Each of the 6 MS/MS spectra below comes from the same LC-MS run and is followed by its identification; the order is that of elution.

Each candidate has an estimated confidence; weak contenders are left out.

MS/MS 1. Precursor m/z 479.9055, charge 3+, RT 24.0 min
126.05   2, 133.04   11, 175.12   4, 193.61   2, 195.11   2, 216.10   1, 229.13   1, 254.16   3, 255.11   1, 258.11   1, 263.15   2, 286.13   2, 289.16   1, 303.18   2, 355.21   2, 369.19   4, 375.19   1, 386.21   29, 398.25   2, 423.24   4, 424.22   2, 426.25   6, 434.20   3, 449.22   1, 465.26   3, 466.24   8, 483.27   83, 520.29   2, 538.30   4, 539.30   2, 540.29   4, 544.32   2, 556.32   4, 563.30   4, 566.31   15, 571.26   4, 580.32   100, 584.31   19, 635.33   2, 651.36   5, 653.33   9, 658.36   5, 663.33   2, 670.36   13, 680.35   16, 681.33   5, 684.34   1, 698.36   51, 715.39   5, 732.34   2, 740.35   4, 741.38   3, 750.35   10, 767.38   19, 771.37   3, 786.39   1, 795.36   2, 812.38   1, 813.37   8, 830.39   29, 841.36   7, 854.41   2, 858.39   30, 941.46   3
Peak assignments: 175.12 (y1 +R), 289.16 (y3 +GG), 386.21 (y4 +P), 193.61 (y4^2), 580.32 (y6 +PP), 740.35 (y7 +C[Carbamidomethyl]), 254.16 (b2 +RP), 355.21 (b3 +T), 426.25 (b4 +A), 483.27 (b5 +G), 584.31 (b6 +T), 698.36 (b7 +N), 858.39 (b8 +C[Carbamidomethyl]), 369.19 (y4-NH3), 563.30 (y6-NH3), 465.26 (b5-H2O), 466.24 (b5-NH3), 566.31 (b6-H2O), 680.35 (b7-H2O), 681.33 (b7-NH3), 841.36 (b8-NH3), 398.25 (a4), 556.32 (a6), 670.36 (a7), 830.39 (a8), 195.11 (PP internal), 216.10 (TN internal), 133.04 (imm. C(cam))
Leading candidate: RPTAGTNC[Carbamidomethyl]PPPGGR (confident)
PTMs: carbamidomethylation on C8 | Explained intensity: 79%

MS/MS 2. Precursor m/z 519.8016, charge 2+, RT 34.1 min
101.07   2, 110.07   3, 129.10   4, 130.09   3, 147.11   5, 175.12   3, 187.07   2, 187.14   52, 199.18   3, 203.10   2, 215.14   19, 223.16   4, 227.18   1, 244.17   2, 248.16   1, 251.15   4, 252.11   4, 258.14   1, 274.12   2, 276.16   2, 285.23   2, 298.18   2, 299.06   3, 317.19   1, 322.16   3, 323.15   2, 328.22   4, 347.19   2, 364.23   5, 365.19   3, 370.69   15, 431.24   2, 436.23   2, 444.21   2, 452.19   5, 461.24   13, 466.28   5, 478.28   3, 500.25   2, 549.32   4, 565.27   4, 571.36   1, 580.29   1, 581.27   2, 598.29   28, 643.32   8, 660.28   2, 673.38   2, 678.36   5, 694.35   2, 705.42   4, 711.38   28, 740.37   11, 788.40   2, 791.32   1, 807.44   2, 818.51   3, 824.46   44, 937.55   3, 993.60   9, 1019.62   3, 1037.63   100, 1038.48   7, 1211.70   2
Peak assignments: 147.11 (y1 +K), 276.16 (y2 +E), 347.19 (y3 +A), 461.24 (y4 +N), 598.29 (y5 +H), 711.38 (y6 +L), 824.46 (y7 +I), 937.55 (y8 +I), 215.14 (b2 +TI), 328.22 (b3 +I), 129.10 (y1-H2O), 130.09 (y1-NH3), 258.14 (y2-H2O), 444.21 (y4-NH3), 580.29 (y5-H2O), 581.27 (y5-NH3), 694.35 (y6-NH3), 807.44 (y7-NH3), 187.14 (a2), 199.18 (II-CO internal), 223.16 (LH-CO internal), 227.18 (II internal), 251.15 (LH internal), 252.11 (HN internal), 323.15 (HNA internal), 364.23 (ILH internal), 365.19 (LHN internal), 436.23 (LHNA internal), 452.19 (HNAE internal), 478.28 (ILHN internal), 110.07 (imm. H)
Leading candidate: TIILHNAEK (confident)
PTMs: none | Explained intensity: 54%

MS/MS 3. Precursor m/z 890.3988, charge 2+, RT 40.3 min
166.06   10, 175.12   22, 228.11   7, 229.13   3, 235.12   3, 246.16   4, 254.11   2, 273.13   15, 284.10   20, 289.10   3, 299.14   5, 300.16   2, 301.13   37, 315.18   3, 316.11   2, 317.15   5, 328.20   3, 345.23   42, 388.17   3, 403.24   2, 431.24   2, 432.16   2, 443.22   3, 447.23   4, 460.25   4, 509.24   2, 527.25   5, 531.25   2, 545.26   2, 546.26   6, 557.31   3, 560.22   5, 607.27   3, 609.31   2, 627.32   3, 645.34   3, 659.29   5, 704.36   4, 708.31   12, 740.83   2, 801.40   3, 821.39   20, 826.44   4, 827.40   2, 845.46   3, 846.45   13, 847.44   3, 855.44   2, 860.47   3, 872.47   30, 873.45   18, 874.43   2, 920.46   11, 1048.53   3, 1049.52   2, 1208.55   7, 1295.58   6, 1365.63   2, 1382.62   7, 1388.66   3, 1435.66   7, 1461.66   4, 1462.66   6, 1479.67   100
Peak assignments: 175.12 (y1 +R), 447.23 (y4 +GTN), 607.27 (y5 +C[Carbamidomethyl]), 708.31 (y6 +T), 821.39 (y7 +I), 920.46 (y8 +V), 1048.53 (y9 +Q), 1208.55 (y10 +C[Carbamidomethyl]), 1295.58 (y11 +S), 1382.62 (y12 +S), 1479.67 (y13 +P), 301.13 (b2 +YH), 1461.66 (y13-H2O), 1462.66 (y13-NH3), 273.13 (a2), 235.12 (HP internal), 289.10 (C[Carbamidomethyl]Q internal), 388.17 (C[Carbamidomethyl]QV internal), 560.22 (PSSC[Carbamidomethyl]Q internal), 659.29 (PSSC[Carbamidomethyl]QV internal)
Leading candidate: YHPSSC[Carbamidomethyl]QVITC[Carbamidomethyl]GTNR (confident)
PTMs: carbamidomethylation on C6 and carbamidomethylation on C11 | Explained intensity: 51%

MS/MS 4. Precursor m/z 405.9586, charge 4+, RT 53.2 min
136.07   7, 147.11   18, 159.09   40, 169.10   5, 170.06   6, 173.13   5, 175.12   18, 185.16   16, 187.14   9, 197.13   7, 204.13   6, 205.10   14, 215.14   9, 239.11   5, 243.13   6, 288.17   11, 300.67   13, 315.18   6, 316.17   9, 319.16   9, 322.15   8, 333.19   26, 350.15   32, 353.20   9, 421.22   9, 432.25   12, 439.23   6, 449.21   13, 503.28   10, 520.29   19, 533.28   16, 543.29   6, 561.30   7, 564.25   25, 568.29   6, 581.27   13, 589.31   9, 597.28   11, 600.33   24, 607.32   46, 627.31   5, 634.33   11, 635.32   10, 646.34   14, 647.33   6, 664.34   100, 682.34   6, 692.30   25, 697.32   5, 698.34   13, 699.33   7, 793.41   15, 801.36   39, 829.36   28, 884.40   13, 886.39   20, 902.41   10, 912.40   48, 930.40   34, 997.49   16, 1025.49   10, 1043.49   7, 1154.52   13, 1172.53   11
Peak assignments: 147.11 (y1 +K), 333.19 (y2 +W), 432.25 (y3 +V), 561.30 (y4 +E), 581.27 (b5), 315.18 (y2-H2O), 316.17 (y2-NH3), 543.29 (y4-H2O), 350.15 (b3-NH3), 449.21 (b4-NH3), 564.25 (b5-NH3), 692.30 (b6-NH3), 829.36 (b7-NH3), 930.40 (b8-NH3), 1043.49 (b9-NH3), 1172.53 (b10-NH3), 159.09 (imm. W)
Leading candidate: QTHVDQHTLEVWK (fairly confident)
PTMs: none | Explained intensity: 31%

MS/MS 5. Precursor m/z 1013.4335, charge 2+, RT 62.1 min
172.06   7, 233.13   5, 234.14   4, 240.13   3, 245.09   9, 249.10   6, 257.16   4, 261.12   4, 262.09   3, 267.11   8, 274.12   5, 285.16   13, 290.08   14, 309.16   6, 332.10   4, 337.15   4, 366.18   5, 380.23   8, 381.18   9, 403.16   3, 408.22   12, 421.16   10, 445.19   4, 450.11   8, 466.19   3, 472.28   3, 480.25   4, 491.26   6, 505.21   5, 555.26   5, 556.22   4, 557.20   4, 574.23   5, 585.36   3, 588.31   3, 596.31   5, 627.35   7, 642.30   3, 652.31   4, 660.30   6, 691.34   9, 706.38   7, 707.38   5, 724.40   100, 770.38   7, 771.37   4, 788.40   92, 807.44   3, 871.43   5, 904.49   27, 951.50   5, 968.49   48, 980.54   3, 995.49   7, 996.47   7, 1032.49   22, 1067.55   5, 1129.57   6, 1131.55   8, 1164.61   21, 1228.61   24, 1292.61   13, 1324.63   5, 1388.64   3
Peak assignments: 234.14 (y2 +SK), 381.18 (y3 +M[Oxidation]), 480.25 (y4 +V), 691.34 (y6 +PN), 788.40 (y7 +P), 1032.49 (y9 +PM[Oxidation]), 1292.61 (y11 +PY), 285.16 (b3 +GNL), 445.19 (b4 +C[Carbamidomethyl]), 574.23 (b5 +E), 627.35 (y6-CH4SO), 724.40 (y7-CH4SO), 770.38 (y7-H2O), 771.37 (y7-NH3), 871.43 (y8-CH4SO), 968.49 (y9-CH4SO), 1131.55 (y10-CH4SO), 1228.61 (y11-CH4SO), 1388.64 (y12-CH4SO), 556.22 (b5-H2O), 557.20 (b5-NH3), 257.16 (a3), 309.16 (PPN internal), 403.16 (LC[Carbamidomethyl]E internal), 408.22 (PPNV internal), 421.16 (C[Carbamidomethyl]PY internal), 450.11 (C[Carbamidomethyl]EC[Carbamidomethyl] internal), 505.21 (PYPM[Oxidation] internal), 555.26 (PPNVM[Oxidation] internal), 652.31 (PM[Oxidation]PPNV internal)
Leading candidate: GNLC[Carbamidomethyl]EC[Carbamidomethyl]PYPM[Oxidation]PPNVM[Oxidation]SK (confident)
PTMs: carbamidomethylation on C4, carbamidomethylation on C6, oxidation on M10 and oxidation on M15 | Explained intensity: 67%

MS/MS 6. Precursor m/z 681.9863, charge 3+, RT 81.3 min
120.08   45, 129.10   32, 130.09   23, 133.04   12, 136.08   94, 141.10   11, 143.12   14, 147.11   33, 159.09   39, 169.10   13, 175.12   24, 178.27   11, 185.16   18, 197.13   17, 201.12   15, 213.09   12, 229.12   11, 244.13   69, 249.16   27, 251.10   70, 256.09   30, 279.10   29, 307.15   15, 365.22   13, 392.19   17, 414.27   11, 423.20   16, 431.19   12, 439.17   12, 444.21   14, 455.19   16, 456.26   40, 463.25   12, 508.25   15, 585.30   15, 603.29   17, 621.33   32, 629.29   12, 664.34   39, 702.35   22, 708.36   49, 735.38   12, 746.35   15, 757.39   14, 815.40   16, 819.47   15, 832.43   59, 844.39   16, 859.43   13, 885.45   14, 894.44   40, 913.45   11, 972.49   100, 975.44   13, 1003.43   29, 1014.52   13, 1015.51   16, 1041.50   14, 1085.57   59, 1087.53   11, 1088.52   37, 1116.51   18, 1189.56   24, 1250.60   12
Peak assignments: 147.11 (y1 +K), 463.25 (y5), 621.33 (y7 +SA), 708.36 (y8 +S), 894.44 (y9 +W), 1041.50 (y10 +F), 129.10 (y1-H2O), 130.09 (y1-NH3), 201.12 (y2-NH3), 1250.60 (y12-H2O), 120.08 (imm. F), 136.08 (imm. Y), 159.09 (imm. W)
Leading candidate: TNNPYGENIFWSSASASAK (fairly confident)
PTMs: none | Explained intensity: 27%

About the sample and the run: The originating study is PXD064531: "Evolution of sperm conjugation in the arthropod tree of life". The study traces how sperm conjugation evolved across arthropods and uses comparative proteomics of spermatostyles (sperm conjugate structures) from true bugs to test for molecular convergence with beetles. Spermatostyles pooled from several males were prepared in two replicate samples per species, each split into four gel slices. Sample details: organism: Cuerna striata; material: spermatostyles (pooled from several males); extract: SDS-PAGE gel slice, in-gel tryptic digest; fraction: gel slice 3. Protease used: trypsin. Instrument used: Orbitrap Fusion Lumos.